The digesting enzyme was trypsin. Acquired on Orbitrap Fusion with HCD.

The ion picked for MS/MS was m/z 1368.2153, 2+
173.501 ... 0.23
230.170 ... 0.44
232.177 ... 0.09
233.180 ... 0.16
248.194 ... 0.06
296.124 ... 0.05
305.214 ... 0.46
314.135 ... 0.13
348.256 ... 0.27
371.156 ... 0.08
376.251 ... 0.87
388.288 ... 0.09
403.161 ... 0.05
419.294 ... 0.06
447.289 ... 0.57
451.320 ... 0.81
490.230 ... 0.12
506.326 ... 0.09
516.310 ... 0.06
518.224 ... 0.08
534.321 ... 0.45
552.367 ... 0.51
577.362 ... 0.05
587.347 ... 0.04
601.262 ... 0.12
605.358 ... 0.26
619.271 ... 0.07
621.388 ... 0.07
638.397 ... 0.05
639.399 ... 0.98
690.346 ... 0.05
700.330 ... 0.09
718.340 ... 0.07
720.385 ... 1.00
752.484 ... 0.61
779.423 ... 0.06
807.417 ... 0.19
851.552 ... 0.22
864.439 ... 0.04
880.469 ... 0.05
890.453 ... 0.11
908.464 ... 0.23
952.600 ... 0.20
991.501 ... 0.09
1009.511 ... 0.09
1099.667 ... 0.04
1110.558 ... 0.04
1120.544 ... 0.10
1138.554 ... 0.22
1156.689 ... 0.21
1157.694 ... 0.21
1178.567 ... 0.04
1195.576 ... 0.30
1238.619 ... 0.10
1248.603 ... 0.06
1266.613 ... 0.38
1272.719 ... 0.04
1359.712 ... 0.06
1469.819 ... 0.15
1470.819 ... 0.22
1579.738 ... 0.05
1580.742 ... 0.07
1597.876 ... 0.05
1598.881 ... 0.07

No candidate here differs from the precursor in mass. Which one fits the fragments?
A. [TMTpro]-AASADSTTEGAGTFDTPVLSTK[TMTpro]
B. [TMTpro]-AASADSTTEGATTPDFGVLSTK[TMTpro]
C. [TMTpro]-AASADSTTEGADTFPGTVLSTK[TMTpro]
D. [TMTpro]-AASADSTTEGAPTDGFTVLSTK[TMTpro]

[TMTpro]-AASADSTTEGAPTDGFTVLSTK[TMTpro], listed as D.

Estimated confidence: secure
Assignments: int. PTD-H2O = 296.124, intact tag = 305.214, int. PTD = 314.135, a(1) = 348.256, int. PTDG = 371.156, b(1) = 376.251, a(2) = 419.294, b(2) = 447.289, y(1) = 451.320, a(3) = 506.326, b(3)-H2O = 516.310, int. PTDGF = 518.224, b(3) = 534.321, y(2) = 552.367, a(4) = 577.362, b(4)-H2O = 587.347, b(4) = 605.358, int. PTDGFT = 619.271, y(3)-H2O = 621.388, y(3) = 639.399, b(5) = 720.385, y(4) = 752.484, a(6) = 779.423, b(6) = 807.417, y(5) = 851.552, a(7) = 880.469, b(7)-H2O = 890.453, b(7) = 908.464, y(6) = 952.600, b(8)-H2O = 991.501, b(8) = 1009.511, y(7) = 1099.667, a(9) = 1110.558, b(9)-H2O = 1120.544, b(9) = 1138.554, y(8) = 1156.689, y(8)+i = 1157.694, b(10) = 1195.576, a(11) = 1238.619, b(11)-H2O = 1248.603, b(11) = 1266.613, p-NH3²⁺ = 1359.712, y(11) = 1469.819, y(11)+i = 1470.819, b(14) = 1579.738, b(14)+i = 1580.742, y(13) = 1597.876, y(13)+i = 1598.881